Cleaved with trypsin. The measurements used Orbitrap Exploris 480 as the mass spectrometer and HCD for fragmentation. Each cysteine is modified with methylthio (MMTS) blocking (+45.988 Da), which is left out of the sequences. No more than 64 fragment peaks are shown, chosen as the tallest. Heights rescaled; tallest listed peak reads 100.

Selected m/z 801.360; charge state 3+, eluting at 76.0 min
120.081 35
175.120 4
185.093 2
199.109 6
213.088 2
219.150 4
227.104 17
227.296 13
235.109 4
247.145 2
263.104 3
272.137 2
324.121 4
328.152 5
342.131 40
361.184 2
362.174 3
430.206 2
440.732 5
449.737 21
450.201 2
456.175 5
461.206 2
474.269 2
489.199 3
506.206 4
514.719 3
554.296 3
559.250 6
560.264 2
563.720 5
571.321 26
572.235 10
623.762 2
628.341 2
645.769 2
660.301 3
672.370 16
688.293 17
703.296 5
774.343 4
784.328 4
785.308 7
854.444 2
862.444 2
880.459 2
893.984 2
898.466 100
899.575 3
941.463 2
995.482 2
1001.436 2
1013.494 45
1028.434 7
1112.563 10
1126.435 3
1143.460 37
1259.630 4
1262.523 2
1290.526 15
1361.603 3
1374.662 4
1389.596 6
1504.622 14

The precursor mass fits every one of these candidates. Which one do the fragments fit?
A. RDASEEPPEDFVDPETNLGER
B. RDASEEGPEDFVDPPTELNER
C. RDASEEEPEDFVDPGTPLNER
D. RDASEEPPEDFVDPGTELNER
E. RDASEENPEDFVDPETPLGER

Answer: E

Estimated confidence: 0.99
Marked peaks: y(8) = 898.47 | y(9) = 1013.49 | internal PED = 342.13 | b(10) = 1143.46 | immonium F = 120.08 | y(5) = 571.32 | y(8)^2+ = 449.74 | b(6) = 688.29 | internal PE = 227.10 | y(6) = 672.37 | b(11) = 1290.53 | b(13) = 1504.62 | y(10) = 1112.56 | b(10)^2+ = 572.24 | b(9) = 1028.43 | b(7)-17 = 785.31 | internal TP = 199.11 | b(12) = 1389.60 | b(5) = 559.25 | b(10)-17^2+ = 563.72 | y(8)-18^2+ = 440.73 | internal PET = 328.15 | internal PEDFVD = 703.30 | internal NPED = 456.18 | y(12) = 1374.66 | y(1) = 175.12 | b(9)-17^2+ = 506.21 | internal DF-28 = 235.11 | internal PED-18 = 324.12 | b(7)-18 = 784.33 | internal FV-28 = 219.15 | y(11) = 1259.63 | internal PEDF = 489.20 | internal DF = 263.10 | a(12) = 1361.60 | a(6) = 660.30 | internal DFV = 362.17 | y(5)-17 = 554.30 | b(9)^2+ = 514.72 | b(10)-17 = 1126.44 | b(4) = 430.21 | internal DP = 213.09 | y(3) = 361.18 | y(8)-18 = 880.46 | b(8)^2+ = 450.20 | y(9)-18 = 995.48 | internal FV = 247.15 | b(2) = 272.14 | y(4) = 474.27 | b(11)^2+ = 645.77 | internal DP-28 = 185.09